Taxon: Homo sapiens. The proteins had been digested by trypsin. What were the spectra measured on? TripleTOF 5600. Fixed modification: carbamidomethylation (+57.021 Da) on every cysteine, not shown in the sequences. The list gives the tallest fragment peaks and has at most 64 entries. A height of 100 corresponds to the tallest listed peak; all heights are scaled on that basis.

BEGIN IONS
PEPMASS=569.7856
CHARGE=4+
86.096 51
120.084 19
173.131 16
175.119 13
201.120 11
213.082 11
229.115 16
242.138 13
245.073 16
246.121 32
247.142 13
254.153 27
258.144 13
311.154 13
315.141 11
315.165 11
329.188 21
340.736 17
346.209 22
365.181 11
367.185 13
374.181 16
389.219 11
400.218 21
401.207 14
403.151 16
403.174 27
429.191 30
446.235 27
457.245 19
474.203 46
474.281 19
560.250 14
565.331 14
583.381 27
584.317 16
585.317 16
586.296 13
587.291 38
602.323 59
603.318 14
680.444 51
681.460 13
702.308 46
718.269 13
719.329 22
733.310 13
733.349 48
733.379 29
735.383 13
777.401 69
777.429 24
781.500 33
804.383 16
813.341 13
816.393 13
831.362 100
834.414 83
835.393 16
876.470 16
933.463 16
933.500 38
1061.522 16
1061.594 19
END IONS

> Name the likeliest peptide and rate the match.
CIEALDELASLQVTMQQAQK (0.99)

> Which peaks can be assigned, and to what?
346.209 y3 | 602.323 y5 | 733.379 y6 | 367.185 y6++ | 834.414 y7 | 933.500 y8 | 1061.522 y9 | 474.203 b4 | 587.291 b5 | 702.308 b6 | 831.362 b7 | 258.144 y2-NH3 | 329.188 y3-NH3 | 457.245 y4-NH3 | 816.393 y7-H2O | 813.341 b7-H2O | 400.218 int(ASLQ) | 401.207 int(ELAS) | 86.096 imm(L/I)

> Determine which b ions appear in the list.
b4, b5, b6 and b7.